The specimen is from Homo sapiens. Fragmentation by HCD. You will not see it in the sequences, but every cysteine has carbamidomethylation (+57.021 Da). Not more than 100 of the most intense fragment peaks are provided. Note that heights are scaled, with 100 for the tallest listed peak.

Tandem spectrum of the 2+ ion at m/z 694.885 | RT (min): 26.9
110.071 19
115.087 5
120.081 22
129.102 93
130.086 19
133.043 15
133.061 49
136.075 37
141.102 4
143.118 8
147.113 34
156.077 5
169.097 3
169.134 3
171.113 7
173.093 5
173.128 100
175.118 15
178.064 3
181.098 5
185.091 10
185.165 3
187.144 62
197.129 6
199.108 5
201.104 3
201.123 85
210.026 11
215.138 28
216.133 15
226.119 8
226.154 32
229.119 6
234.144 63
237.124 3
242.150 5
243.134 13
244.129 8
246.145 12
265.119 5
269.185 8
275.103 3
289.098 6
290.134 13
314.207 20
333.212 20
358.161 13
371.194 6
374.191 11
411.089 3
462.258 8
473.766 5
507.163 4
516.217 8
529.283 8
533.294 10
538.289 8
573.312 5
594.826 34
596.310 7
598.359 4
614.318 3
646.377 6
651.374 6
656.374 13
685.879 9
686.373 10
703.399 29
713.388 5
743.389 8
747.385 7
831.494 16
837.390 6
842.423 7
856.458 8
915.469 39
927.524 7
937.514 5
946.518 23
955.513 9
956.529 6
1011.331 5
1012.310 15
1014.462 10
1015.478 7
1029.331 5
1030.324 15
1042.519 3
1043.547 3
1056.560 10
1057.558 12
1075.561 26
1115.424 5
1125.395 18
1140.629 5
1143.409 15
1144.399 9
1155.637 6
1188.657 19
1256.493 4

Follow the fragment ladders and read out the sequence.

Precursor m/z 694.885 at 2+ works out to 1387.755 Da neutral mass.

Beginning at water plus a proton (19.018), read the y ions from the C-terminus:
y1 147.113: +128.095 = K
y2 234.144: +87.031 = S
y3 333.212: +99.068 = V
y4 462.258: +129.046 = E
y5 533.294: +71.036 = A
y6 646.377: +113.083 = L/I
y7 703.399: +57.022 = G
y8 831.494: +128.095 = K
y9 946.518: +115.024 = D
y10 1075.561: +129.043 = E
y11 1188.657: +113.096 = L/I
The last y ion falls 200.11 short of MH+, which corresponds to maybe L/I + S, or T + V; order not shown

Here is the b series, read from the N-terminus and starting from a proton (1.007):
b2 201.123: +200.116 = maybe L/I + S, or T + V; order not shown
b3 314.207: +113.084 = L/I
b? 686.373: +372.166 = possibly W + W
b? 743.389: +57.016 = G
b? 927.524: +184.135 = maybe A + L/I; order not shown
b? 1056.560: +129.036 = E
b? 1155.637: +99.077 = V
Step from the final b ion to the whole peptide (MH+ - H2O): 215.12 = maybe K + S; order not shown

Combined: (200.116 Da)LEDKGLAEVSK. These steps give only the mass of each gap. L stands for leucine or isoleucine, which have the same mass.

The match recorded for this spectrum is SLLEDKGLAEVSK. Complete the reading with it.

SL accounts for the 200.116 gap (calc. 200.116).
Whole peptide: calculated 1387.756 Da, measured 1387.755.

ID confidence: high
Ions assigned: {"129.102": "y1-H2O", "130.086": "y1-NH3", "143.118": "internal GL-CO", "147.113": "y1", "171.113": "internal GL", "173.128": "a2", "201.123": "b2", "215.138": "internal LE-CO", "216.133": "y2-H2O", "229.119": "internal EV", "234.144": "y2", "242.150": "internal GLA", "243.134": "internal LE", "244.129": "internal DK", "314.207": "b3", "333.212": "y3", "358.161": "internal LED", "371.194": "internal GLAE", "462.258": "y4", "473.766": "y9 2+", "529.283": "y10-H2O 2+", "533.294": "y5", "538.289": "y10 2+", "594.826": "y11 2+", "646.377": "y6", "651.374": "y12 2+", "685.879": "prec-H2O 2+", "686.373": "b6", "703.399": "y7", "743.389": "b7", "831.494": "y8", "927.524": "b9", "946.518": "y9", "1056.560": "b10", "1057.558": "y10-H2O", "1075.561": "y10", "1155.637": "b11", "1188.657": "y11"}